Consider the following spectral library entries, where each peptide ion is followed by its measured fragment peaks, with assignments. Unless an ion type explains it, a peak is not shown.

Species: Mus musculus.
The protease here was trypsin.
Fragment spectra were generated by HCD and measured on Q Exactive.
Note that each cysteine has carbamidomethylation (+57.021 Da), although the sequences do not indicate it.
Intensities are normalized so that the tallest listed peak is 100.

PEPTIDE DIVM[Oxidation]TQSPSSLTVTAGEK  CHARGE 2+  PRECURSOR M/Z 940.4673
129.102 3 y(1)-H2O
147.112 6 y(1)
201.123 31 a(2)
229.118 33 b(2)
230.112 5 int(TQ)
231.079 11 int(M[Oxidation]T-H2O)
247.111 19 int(VM[Oxidation])
249.091 5 int(M[Oxidation]T)
310.176 3 b(3)-H2O
317.144 3 int(TQS)
328.186 37 b(3)
330.147 6 int(VM[Oxidation]T-H2O)
333.176 12 y(3)
348.158 10 int(VM[Oxidation]T)
377.149 7 int(M[Oxidation]TQ)
400.182 4 int(QSPS)
404.214 10 y(4)
464.182 7 int(M[Oxidation]TQS)
475.223 23 b(4)
476.221 5 int(VM[Oxidation]TQ)
505.262 51 y(5)
558.259 5 b(5)-H2O
576.269 6 b(5)
579.798 4 y(12)-H2O(2+)
604.330 12 y(6)
640.330 4 b(6)-CH4SO
686.313 4 b(6)-H2O
705.380 23 y(7)
727.358 5 b(7)-CH4SO
818.463 9 y(8)
905.494 10 y(9)
992.521 8 y(10)
1071.574 4 y(11)-H2O
1089.578 100 y(11)
1158.607 7 y(12)-H2O
1176.611 60 y(12)
1287.651 17 y(13)-NH3
1304.671 19 y(13)
1405.716 28 y(14)
1488.751 8 y(15)-CH4SO
Estimated probability: 99%

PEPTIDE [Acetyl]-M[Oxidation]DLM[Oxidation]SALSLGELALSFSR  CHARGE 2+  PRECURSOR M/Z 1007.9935
190.053 45 b(1)
235.074 20 int(M[Oxidation]S)
305.079 90 b(2)
376.151 15 int(DLM[Oxidation])
390.168 19 a(3)
409.218 24 y(3)
418.163 100 b(3)
496.252 72 y(4)
565.198 78 b(4)
609.334 28 y(5)
634.218 44 b(5)-H2O
680.373 19 y(6)
705.257 36 b(6)-H2O
723.266 18 b(6)
793.454 29 y(7)
979.517 96 y(9)
1092.604 37 y(10)
1179.637 100 y(11)
1292.725 85 y(12)
1363.755 27 y(13)
1450.787 56 y(14)
1533.815 24 y(15)-CH4SO
Estimated probability: 99%

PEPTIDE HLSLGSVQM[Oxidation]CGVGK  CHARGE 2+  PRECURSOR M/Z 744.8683
110.071 73 imm H
129.102 16 y(1)-H2O
130.086 4 y(1)-NH3
147.112 7 y(1)
186.123 6 y(2)-H2O
187.107 4 y(2)-NH3
204.134 24 y(2)
223.155 83 a(2)
251.149 100 b(2)
303.201 4 y(3)
320.171 8 b(3)-H2O
338.182 14 b(3)
360.223 6 y(4)
433.255 5 b(4)-H2O
451.267 5 b(4)
485.244 3 b(9)(2+)
508.290 6 b(5)
520.255 13 y(5)
595.320 4 b(6)
603.292 9 y(6)-CH4SO
666.392 4 a(7)
667.288 5 y(6)
676.374 6 b(7)-H2O
694.387 4 b(7)
712.868 21 precursor-CH4SO(2+)
731.348 5 y(7)-CH4SO
735.860 5 precursor-H2O(2+)
778.316 3 y(7)-NH3
795.347 6 y(7)
822.446 6 b(8)
917.448 3 y(9)-CH4SO
974.467 15 y(10)-CH4SO
981.445 3 y(9)
1038.468 14 y(10)
1087.552 5 y(11)-CH4SO
1151.552 6 y(11)
1174.588 35 y(12)-CH4SO
1220.569 3 y(12)-H2O
1221.597 4 b(12)-CH4SO
1238.584 34 y(12)
1285.606 4 b(12)
1287.668 7 y(13)-CH4SO
1351.666 7 y(13)
Estimated probability: 99%